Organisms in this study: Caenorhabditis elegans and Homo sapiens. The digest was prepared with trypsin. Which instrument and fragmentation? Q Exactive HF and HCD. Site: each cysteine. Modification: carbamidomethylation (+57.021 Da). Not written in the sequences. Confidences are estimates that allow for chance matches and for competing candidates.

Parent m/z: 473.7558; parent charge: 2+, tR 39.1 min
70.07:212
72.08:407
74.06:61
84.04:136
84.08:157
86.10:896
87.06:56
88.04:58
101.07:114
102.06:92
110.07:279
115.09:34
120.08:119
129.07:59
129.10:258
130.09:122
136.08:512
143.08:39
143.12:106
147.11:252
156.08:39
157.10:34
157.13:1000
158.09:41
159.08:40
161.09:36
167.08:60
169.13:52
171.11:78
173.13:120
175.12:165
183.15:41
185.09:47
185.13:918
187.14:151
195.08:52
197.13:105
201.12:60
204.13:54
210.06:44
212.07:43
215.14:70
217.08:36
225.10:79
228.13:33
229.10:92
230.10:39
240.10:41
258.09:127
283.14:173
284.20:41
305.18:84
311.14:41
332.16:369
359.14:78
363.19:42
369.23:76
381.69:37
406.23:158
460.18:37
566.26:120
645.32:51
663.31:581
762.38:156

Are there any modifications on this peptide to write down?
Nope.

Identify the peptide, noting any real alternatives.
AIVPCTTGK (prob. 99%)

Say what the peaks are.
147.11	y1
204.13	y2
305.18	y3
406.23	y4
566.26	y5
663.31	y6
332.16	y6^2
762.38	y7
381.69	y7^2
185.13	b2
284.20	b3
129.10	y1-18
130.09	y1-17
157.13	a2
159.08	internal TG
169.13	internal VP-28
197.13	internal VP
230.10	internal PC-28
258.09	internal PC
359.14	internal PCT
460.18	internal PCTT
70.07	imm. P
72.08	imm. V
74.06	imm. T
84.08	imm. K-17
86.10	imm. L/I

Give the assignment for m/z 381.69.
mz=381.69; ion=y7^2; description=the last 7 residues (VPCTTGK), charge 2+